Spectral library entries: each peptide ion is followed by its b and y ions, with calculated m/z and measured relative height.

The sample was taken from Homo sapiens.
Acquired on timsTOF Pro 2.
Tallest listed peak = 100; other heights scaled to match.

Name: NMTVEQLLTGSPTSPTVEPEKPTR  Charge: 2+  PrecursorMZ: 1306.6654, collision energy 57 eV
575.249		100 <b5>
703.308		96 <b6>
727.410		18 <y6>
816.392		79 <b7>
929.476		15 <b8>
1030.524		49 <b9>
1153.621		7 <y10>
1174.577		58 <b11>
1438.754		40 <y13>

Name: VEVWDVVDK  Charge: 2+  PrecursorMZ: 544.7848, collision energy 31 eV
328.187		96 <b3>
361.208		85 <y3>
460.277		81 <y4>
575.304		100 <y5>
629.293		86 <b5>
761.383		94 <y6>
860.451		100 <y7>
942.457		76 <b8>
989.494		64 <y8>

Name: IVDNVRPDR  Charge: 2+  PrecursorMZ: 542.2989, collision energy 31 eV
290.146		6 <y2>
328.187		7 <b3>
387.199		21 <y3>
442.230		9 <b4>
541.298		4 <b5>
543.300		100 <y4>
642.368		4 <y5>
697.399		12 <b6>
756.411		5 <y6>
871.438		6 <y7>
909.479		20 <b8>
970.506		7 <y8>

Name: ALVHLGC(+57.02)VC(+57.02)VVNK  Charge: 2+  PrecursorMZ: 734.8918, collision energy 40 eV
421.256		96 <b4>
534.340		21 <b5>
619.323		35 <y5>
718.392		55 <y6>
751.392		100 <b7>
850.460		80 <b8>
878.422		61 <y7>
935.444		44 <y8>
1010.491		60 <b9>
1048.528		31 <y9>
1109.559		53 <b10>

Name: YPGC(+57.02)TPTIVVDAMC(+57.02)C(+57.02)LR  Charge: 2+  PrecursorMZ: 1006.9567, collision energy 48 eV
478.175		63 <b4>
579.223		100 <b5>
890.408		76 <b8>
925.369		79 <y7>
989.476		68 <b9>
1024.437		38 <y8>

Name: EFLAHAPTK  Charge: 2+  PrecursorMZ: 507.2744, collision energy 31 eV
277.118		100 <b2>
345.213		55 <y3>
416.250		18 <y4>
553.309		36 <y5>
598.298		51 <b5>
624.346		39 <y6>
669.336		34 <b6>
737.430		22 <y7>
867.436		61 <b8>

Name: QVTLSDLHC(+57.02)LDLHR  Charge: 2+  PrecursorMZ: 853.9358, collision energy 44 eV
329.182		53 <b3>
425.262		95 <y3>
540.289		57 <y4>
644.325		58 <b6>
653.373		54 <y5>
813.404		59 <y6>
894.468		80 <b8>
950.463		70 <y7>
1063.547		100 <y8>
1178.573		30 <y9>
1265.606		58 <y10>
1282.610		34 <b11>
1479.737		76 <y12>

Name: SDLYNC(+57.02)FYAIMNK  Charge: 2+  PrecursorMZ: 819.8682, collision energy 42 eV
261.156		58 <y2>
392.196		52 <y3>
479.214		57 <b4>
505.280		67 <y4>
576.317		44 <y5>
593.257		49 <b5>
739.381		72 <y6>
886.449		56 <y7>
900.356		81 <b7>
1046.480		42 <y8>
1160.523		42 <y9>
1323.586		100 <y10>